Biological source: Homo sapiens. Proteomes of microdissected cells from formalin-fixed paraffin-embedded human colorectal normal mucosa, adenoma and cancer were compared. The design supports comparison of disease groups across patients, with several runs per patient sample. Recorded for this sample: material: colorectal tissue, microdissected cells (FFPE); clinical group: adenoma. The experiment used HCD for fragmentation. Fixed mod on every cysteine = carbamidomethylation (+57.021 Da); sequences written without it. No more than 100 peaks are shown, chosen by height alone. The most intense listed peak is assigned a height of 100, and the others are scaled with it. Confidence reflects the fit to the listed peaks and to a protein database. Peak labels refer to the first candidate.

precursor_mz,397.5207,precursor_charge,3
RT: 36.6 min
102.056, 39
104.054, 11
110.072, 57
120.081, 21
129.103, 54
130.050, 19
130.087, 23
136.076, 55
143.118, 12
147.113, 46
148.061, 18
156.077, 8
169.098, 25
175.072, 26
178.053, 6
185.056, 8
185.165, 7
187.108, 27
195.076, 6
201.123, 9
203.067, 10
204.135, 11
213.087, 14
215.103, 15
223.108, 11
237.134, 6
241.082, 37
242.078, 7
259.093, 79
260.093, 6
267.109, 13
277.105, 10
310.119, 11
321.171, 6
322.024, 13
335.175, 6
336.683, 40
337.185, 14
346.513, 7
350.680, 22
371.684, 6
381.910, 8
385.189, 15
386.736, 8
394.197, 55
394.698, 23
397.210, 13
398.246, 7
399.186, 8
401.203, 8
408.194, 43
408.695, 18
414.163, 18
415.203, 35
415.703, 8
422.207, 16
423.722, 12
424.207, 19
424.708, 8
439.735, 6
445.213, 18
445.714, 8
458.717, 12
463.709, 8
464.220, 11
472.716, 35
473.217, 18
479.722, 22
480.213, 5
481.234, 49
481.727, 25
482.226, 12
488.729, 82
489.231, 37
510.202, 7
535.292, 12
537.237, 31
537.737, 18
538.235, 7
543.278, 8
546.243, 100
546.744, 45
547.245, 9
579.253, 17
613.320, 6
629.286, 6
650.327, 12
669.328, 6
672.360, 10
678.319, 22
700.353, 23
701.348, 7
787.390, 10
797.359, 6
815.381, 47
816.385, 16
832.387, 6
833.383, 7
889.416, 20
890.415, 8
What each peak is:
E immonium	102.056
H immonium	110.072
y1-H2O	130.050
Y immonium	136.076
y1	148.061
DS-CO internal	175.072
DS-H2O internal	185.056
a2	187.108
DS internal	203.067
b2	215.103
VH internal	237.134
y2-H2O	259.093
HE internal	267.109
y2	277.105
y5++	335.175
y6-NH3++	408.194
y6-NH3++ M+1	408.695
y3	414.163
y7++	445.213
y7++ M+1	445.714
y8-H2O++	479.722
y8-NH3++	480.213
y8++	488.729
y8++ M+1	489.231
y9-H2O++	537.237
y9-H2O++ M+1	537.737
y9-H2O++ M+2	538.235
y9++	546.243
y9++ M+1	546.744
y9++ M+2	547.245
a6	650.327
y5	669.328
b6	678.319
y6-NH3	815.381
y6-NH3 M+1	816.385
y6	832.387
y6 M+1	833.383
y7	889.416
y7 M+1	890.415
Rank 1: VDSGYRVHEE
Assignment confidence: 99%
Could also be: n/a
Modifications: none; Elemental formula: C50H75N15O19; Protein: Neutral alpha-glucosidase AB (GANAB, Q14697); Location: 473-482; Protein's organism: Homo sapiens; Precursor neutral mass: 1189.540 Da; Order not shown by the fragments: none